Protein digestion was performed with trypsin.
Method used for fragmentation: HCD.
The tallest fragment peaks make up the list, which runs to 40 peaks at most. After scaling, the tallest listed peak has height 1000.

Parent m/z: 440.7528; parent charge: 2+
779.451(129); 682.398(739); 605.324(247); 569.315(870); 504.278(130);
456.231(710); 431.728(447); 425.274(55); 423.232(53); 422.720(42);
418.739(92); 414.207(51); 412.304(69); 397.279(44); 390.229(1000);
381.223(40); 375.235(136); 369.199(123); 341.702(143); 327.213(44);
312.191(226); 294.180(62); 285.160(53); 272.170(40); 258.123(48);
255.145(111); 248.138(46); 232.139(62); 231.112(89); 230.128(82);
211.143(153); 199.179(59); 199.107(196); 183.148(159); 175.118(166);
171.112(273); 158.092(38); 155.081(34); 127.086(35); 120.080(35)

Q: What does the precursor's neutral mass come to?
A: In daltons, 879.491, from (m/z − 1.00728) × 2.

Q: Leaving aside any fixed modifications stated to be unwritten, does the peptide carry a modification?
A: No, none.

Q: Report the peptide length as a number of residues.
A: Residues: 8.

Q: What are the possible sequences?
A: TPLLSHGR [near certain]

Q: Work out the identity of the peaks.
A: 175.12 y1 +R, 232.14 y2 +G, 369.20 y3 +H, 456.23 y4 +S, 569.32 y5 +L, 285.16 y5++, 682.40 y6 +L, 341.70 y6++, 779.45 y7 +P, 390.23 y7++, 199.11 b2 +TP, 312.19 b3 +L, 425.27 b4 +L, 158.09 y1-NH3, 381.22 y7-H2O++, 294.18 b3-H2O, 171.11 a2, 397.28 a4, 183.15 internal-PL-CO, 211.14 internal-PL

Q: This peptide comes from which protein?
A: RHTO0S33e00408g1_1 (RHTO0S_33e00408g, A0A061BRU9, Rhodotorula toruloides), residues 182 to 189 (not unique: other genes encoding it, 1).

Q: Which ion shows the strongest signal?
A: m/z 390.229 = y7++; the last 7 residues (PLLSHGR), charge 2+.

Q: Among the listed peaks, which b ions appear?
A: b2, b3 and b4.